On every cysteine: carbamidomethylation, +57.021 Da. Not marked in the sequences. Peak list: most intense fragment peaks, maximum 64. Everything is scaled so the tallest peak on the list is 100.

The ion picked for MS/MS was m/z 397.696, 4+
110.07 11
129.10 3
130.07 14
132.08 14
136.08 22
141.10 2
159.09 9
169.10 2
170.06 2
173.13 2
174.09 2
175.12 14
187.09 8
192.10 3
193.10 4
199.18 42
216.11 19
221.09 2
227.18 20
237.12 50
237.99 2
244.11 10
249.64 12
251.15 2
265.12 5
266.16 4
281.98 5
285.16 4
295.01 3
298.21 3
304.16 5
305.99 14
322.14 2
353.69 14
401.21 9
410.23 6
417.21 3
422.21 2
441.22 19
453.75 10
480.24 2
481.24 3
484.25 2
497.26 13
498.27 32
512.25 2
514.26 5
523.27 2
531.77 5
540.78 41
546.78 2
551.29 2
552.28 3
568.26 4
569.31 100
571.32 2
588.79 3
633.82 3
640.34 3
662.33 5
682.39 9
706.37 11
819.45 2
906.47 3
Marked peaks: 110.07 imm H, 136.08 imm Y, 159.09 imm W, 175.12 y1, 193.10 internal-YG-CO, 216.11 internal-GW-CO, 221.09 internal-YG, 237.12 a2, 244.11 internal-GW, 251.15 internal-LH, 265.12 b2, 266.16 internal-HK, 304.16 y2, 322.14 b3, 353.69 y5²⁺, 410.23 y6²⁺, 441.22 y3, 453.75 y7²⁺, 497.26 y8²⁺, 531.77 y9-H2O²⁺, 540.78 y9²⁺, 552.28 y4-NH3, 633.82 y10²⁺, 662.33 y11²⁺, 706.37 y5, 819.45 y6
Assignment: TYGWSSSLHKHER - firm
Chemical formula: C70H102N22O21; Bond coverage: 10 of 12; From protein: Zinc finger protein 556 (ZNF556, Q9HAH1); Position in protein: 378-390; Protein's organism: Homo sapiens; Residues whose order the peaks leave open: T1-Y2, H9-K10

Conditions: The material is from Homo sapiens. The digestion used trypsin. Fragmentation was carried out by HCD.